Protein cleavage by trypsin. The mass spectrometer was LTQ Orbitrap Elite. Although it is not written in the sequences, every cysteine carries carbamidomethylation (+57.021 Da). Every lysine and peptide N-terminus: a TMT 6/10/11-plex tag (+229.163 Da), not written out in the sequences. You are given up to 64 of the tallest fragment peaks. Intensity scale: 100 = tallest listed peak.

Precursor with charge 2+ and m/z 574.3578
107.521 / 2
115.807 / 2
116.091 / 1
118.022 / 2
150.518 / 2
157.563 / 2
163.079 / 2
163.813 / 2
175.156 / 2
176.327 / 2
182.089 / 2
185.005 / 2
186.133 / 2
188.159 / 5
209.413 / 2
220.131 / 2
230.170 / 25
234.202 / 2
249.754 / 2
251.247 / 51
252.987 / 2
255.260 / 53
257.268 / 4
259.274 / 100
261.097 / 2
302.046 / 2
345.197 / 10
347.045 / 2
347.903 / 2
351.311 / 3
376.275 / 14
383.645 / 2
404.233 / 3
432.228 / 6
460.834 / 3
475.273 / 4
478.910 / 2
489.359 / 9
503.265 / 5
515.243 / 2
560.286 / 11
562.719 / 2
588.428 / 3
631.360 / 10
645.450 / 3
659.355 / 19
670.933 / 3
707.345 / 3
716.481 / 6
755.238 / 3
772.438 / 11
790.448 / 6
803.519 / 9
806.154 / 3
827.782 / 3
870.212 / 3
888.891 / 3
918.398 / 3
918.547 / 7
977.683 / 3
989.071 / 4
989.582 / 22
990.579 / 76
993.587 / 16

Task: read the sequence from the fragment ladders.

The precursor ion (m/z 574.3578, charge 2+) has a neutral mass of 1146.701 Da.

y ions read from the C-terminal end; the starting point is water plus a proton (19.018):
y1 376.275: +357.257 = K(+229.16)
y2 489.359: +113.084 = L/I
y3 588.428: +99.069 = V
y4 645.450: +57.022 = G
y5 716.481: +71.031 = A
y6 803.519: +87.038 = S
From the last y ion up to MH+: 344.19 = D with the terminal +229.16

We read the b series from the N-terminus, starting from a proton (1.007):
b1 345.197: +344.190 = D with the terminal +229.16
b2 432.228: +87.031 = S
b3 503.265: +71.037 = A
b4 560.286: +57.021 = G
b5 659.355: +99.069 = V
b6 772.438: +113.083 = L/I
From the final b ion to the full peptide (MH+, water subtracted): 357.26 = K(+229.16)

matched_peptide = DSAGVLK; calculated_mass = 1146.701 Da. The steps do not tell L from I, so the letters chosen there are not shown by the ladders.

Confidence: 0.99
Annotated peaks:
230.17  intact tag
659.36  b5
376.28  y1
772.44  b6
560.29  b4
631.36  a5
345.20  b1
489.36  y2
803.52  y6
716.48  y5
432.23  b2
503.27  b3
475.27  a3
645.45  y4
588.43  y3
404.23  a2